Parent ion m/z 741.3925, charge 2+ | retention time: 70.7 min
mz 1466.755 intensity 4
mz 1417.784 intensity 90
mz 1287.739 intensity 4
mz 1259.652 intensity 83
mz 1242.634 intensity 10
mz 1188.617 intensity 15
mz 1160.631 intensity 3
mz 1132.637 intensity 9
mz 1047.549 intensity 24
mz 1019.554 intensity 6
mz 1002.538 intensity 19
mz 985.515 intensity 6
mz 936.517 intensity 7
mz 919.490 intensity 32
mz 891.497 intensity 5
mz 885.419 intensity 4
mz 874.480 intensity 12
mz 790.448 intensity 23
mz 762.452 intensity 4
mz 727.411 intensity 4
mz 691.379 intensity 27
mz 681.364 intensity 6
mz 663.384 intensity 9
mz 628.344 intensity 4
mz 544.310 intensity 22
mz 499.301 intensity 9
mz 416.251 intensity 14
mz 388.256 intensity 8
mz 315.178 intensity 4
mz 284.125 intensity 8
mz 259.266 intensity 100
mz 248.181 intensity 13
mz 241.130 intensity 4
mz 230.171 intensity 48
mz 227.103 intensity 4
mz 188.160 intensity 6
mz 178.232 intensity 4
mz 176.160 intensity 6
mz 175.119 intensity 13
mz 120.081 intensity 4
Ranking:
1) [TMT6plex]-WQFVEQIM[Oxidation]R [99%]
Modifications: a TMT 6/10/11-plex tag on the N-terminus and oxidation on M8; Theoretical neutral mass: 1480.7700 Da; Bond coverage: 8 of 8; Taxon: Bacillus subtilis; Measured neutral mass: 1480.770 Da
Labelled peaks: F immonium = 120.081, y1+ = 175.119, intact tag = 230.171, a1+ = 388.256, b1+ = 416.251, y4-CH4SO+ = 499.301, b2+ = 544.310, y5-CH4SO+ = 628.344, a3+ = 663.384, b3+ = 691.379, y6-CH4SO+ = 727.411, a4+ = 762.452, b4+ = 790.448, y7-CH4SO+ = 874.480, a5+ = 891.497, b5+ = 919.490, y8-CH4SO+ = 1002.538, a6+ = 1019.554, b6+ = 1047.549, a7+ = 1132.637, b7+ = 1160.631

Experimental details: The biological material was derived from Bacillus subtilis PY79. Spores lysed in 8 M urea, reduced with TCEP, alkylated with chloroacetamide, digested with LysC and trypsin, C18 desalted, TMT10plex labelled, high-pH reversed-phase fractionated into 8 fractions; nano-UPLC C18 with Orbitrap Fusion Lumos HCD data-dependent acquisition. Sample details: strain: PY79; material: mature spores; extract: high pH reversed-phase peptide fraction; fraction: 6. Proteins were cut into peptides with trypsin.